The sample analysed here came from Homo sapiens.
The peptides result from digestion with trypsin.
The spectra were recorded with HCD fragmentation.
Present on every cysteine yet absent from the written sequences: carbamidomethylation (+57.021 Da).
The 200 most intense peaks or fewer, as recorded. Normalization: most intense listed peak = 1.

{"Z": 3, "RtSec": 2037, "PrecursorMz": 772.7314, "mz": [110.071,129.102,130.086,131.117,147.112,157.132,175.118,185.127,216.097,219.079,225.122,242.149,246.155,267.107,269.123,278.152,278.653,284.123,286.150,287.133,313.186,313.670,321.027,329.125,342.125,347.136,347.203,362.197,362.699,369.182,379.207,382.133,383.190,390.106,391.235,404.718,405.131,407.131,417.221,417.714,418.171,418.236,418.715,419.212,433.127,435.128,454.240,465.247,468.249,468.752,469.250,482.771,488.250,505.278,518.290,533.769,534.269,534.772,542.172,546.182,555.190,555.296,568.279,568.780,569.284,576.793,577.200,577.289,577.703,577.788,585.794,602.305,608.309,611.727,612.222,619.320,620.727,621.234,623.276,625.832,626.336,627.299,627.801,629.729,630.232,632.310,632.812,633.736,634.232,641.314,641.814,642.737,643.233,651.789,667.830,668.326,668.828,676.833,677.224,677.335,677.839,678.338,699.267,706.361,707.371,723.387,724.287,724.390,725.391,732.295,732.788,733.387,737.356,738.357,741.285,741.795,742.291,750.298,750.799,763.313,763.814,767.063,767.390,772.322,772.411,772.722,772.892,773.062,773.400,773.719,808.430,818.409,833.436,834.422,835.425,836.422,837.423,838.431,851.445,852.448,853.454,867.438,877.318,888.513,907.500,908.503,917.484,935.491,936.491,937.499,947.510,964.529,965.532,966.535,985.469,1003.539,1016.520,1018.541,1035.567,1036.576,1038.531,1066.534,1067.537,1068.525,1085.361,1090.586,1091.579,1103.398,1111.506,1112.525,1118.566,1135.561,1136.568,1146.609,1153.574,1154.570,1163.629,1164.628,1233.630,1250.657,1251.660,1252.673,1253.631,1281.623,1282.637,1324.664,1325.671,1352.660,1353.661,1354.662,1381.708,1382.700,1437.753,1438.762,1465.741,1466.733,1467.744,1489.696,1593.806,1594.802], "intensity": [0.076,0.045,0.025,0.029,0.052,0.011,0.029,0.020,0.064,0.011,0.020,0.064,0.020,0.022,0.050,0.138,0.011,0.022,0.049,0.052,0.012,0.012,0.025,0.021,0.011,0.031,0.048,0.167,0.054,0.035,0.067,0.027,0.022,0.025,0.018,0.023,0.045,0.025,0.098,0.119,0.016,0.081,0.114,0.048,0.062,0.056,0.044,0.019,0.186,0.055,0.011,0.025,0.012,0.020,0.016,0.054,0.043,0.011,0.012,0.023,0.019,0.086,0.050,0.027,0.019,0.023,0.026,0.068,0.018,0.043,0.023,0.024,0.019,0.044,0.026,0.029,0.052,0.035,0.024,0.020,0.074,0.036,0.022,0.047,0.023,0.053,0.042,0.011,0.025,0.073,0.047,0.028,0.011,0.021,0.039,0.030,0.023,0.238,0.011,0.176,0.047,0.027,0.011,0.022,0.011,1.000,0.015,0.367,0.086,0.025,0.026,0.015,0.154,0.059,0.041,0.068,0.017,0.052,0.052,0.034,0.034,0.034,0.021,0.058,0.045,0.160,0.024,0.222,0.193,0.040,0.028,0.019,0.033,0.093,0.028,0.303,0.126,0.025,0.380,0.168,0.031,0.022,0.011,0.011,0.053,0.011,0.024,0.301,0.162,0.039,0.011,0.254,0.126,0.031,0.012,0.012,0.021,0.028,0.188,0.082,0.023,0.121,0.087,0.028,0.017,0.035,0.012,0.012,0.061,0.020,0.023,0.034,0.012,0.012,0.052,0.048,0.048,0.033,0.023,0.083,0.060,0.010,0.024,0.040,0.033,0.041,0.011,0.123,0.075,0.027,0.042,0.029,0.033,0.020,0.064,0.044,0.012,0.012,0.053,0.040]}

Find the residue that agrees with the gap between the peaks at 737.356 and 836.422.
Spacing 99.066 -> valine (V), residue mass 99.068.

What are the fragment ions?
175.12 y1+ +R, 246.16 y2+ +A, 347.20 y3+ +T, 418.24 y4+ +A, 555.30 y5+ +H, 278.15 y5++, 626.34 y6+ +A, 313.67 y6++, 723.39 y7+ +P, 362.20 y7++, 851.45 y8+ +Q, 964.53 y9+ +I, 482.77 y9++, 1035.57 y10+ +A, 518.29 y10++, 1163.63 y11+ +Q, 1250.66 y12+ +S, 625.83 y12++, 1381.71 y13+ +M, 286.15 b2+ +ER, 454.24 b4+ +PA, 608.31 b6+ +PG, 737.36 b7+ +E, 369.18 b7++, 836.42 b8+ +V, 935.49 b9+ +V, 468.25 b9++, 1066.53 b10+ +M, 533.77 b10++, 1153.57 b11+ +S, 577.29 b11++, 1281.62 b12+ +Q, 641.31 b12++, 1352.66 b13+ +A, 676.83 b13++, 1465.74 b14+ +I, 1593.81 b15+ +Q, 706.36 y7-NH3+, 833.44 y8-H2O+, 834.42 y8-NH3+, 417.22 y8-H2O++, 417.71 y8-NH3++, 947.51 y9-NH3+, 1018.54 y10-NH3+, 1146.61 y11-NH3+, 1233.63 y12-NH3+, 269.12 b2-NH3+, 818.41 b8-H2O+, 917.48 b9-H2O+, 1135.56 b11-H2O+, 568.28 b11-H2O++, 632.31 b12-H2O++, 667.83 b13-H2O++, 808.43 a8+, 907.50 a9+, 1038.53 a10+, 1253.63 a12+, 1324.66 a13+, 1437.75 a14+, 767.06 precursor-NH3+++, 157.13 internal AI-CO, 185.13 internal AI, 216.10 internal SQ, 219.08 internal MS, 242.15 internal IQ, 284.12 internal PGE, 287.13 internal SQA, 313.19 internal QAI, 329.13 internal MSQ-H2O, 347.14 internal MSQ, 383.19 internal PGEV, 110.07 imm. H, 278.65 y5++ isotope, 362.70 y7++ isotope, 468.75 b9++ isotope, 469.25 b9++ 2nd isotope, 534.27 b10++ isotope, 534.77 b10++ 2nd isotope, 568.78 b11-H2O++ isotope, 569.28 b11-H2O++ 2nd isotope, 577.79 b11++ isotope, 632.81 b12-H2O++ isotope, 641.81 b12++ isotope, 668.33 b13-H2O++ isotope, 668.83 b13-H2O++ 2nd isotope, 677.34 b13++ isotope, 677.84 b13++ 2nd isotope, 678.34 b13++ 3rd isotope, 724.39 y7+ isotope, 725.39 y7+ 2nd isotope, 738.36 b7+ isotope, 835.43 y8-NH3+ isotope, 837.42 b8+ isotope, 838.43 b8+ 2nd isotope, 852.45 y8+ isotope, 853.45 y8+ 2nd isotope, 908.50 a9+ isotope, 936.49 b9+ isotope, 937.50 b9+ 2nd isotope, 965.53 y9+ isotope, 966.54 y9+ 2nd isotope, 1036.58 y10+ isotope, 1067.54 b10+ isotope, 1136.57 b11-H2O+ isotope, 1154.57 b11+ isotope, 1164.63 y11+ isotope, 1251.66 y12+ isotope, 1252.67 y12+ 2nd isotope, 1282.64 b12+ isotope, 1325.67 a13+ isotope, 1353.66 b13+ isotope, 1354.66 b13+ 2nd isotope, 1382.70 y13+ isotope, 1438.76 a14+ isotope, 1466.73 b14+ isotope, 1467.74 b14+ 2nd isotope, 1594.80 b15+ isotope

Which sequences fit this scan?
ERPAPGEVVMSQAIQPAHATAR, 0.98